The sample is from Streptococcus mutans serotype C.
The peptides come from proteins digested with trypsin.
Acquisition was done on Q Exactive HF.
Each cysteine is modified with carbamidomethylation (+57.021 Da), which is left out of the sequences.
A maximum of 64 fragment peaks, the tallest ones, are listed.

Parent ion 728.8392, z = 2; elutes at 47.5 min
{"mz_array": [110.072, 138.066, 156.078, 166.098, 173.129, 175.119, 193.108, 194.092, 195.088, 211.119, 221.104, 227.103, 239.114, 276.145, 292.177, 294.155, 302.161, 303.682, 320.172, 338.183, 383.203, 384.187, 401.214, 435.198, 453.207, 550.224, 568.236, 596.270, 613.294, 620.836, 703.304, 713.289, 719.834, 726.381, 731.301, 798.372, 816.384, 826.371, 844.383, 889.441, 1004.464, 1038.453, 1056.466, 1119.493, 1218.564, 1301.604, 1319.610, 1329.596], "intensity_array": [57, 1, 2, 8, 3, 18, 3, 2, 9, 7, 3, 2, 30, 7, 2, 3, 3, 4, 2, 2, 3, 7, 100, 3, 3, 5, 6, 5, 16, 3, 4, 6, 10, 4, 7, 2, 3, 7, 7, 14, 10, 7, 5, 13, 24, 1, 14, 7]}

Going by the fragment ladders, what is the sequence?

The precursor, m/z 728.8392 with charge state 2+, has neutral mass 1455.664 Da.

From a start of water plus a proton (19.018), the y ions read from the C-terminal end:
y1 175.119: +156.101 = R
y3 401.214: +226.095 = a gap that may be E + P (this step gives no order)
y5 613.294: +212.080 = a gap that may be D + P (this step gives no order)
y6 726.381: +113.087 = L/I
y7 889.441: +163.060 = Y
y8 1004.464: +115.023 = D
y9 1119.493: +115.029 = D
y10 1218.564: +99.071 = V
y11 1319.610: +101.046 = T
Last y ion to MH+: 137.06 = H

Take a proton (1.007) as the start and read the b series from the N-terminus:
b2 239.114: +238.107 = a gap that may be H + T (this step gives no order)
b3 338.183: +99.069 = V
b4 453.207: +115.024 = D
b5 568.236: +115.029 = D
b6 731.301: +163.065 = Y
b7 844.383: +113.082 = L/I
b9 1056.466: +212.083 = a gap that may be D + P (this step gives no order)
From the end of the b ladder to the whole peptide (MH+, less water): 382.19 = an unassigned stretch

These steps get as far as HTVDDYL<212.083><226.095>R, leaving the gaps open. Mass does not tell L from I, so L stands for either.

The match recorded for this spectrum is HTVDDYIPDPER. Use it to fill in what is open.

PD accounts for the 212.083 gap (calc. 212.080).
PE accounts for the 226.095 gap (calc. 226.095).
Total: 1455.663 Da calculated, 1455.664 Da from the precursor.

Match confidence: 0.99
Peaks accounted for:
ion	m/z
immonium H	110.072
y1	175.119
a2	211.119
b2-H2O	221.104
PE internal	227.103
b2	239.114
b3-H2O	320.172
b3	338.183
y3-H2O	383.203
y3-NH3	384.187
y3	401.214
b4-H2O	435.198
b4	453.207
b5-H2O	550.224
b5	568.236
y5-NH3	596.270
y5	613.294
a6	703.304
b6-H2O	713.289
precursor-H2O²⁺	719.834
y6	726.381
b6	731.301
a7	816.384
b7-H2O	826.371
b7	844.383
y7	889.441
y8	1004.464
b9-H2O	1038.453
b9	1056.466
y9	1119.493
y10	1218.564
y11-H2O	1301.604
y11	1319.610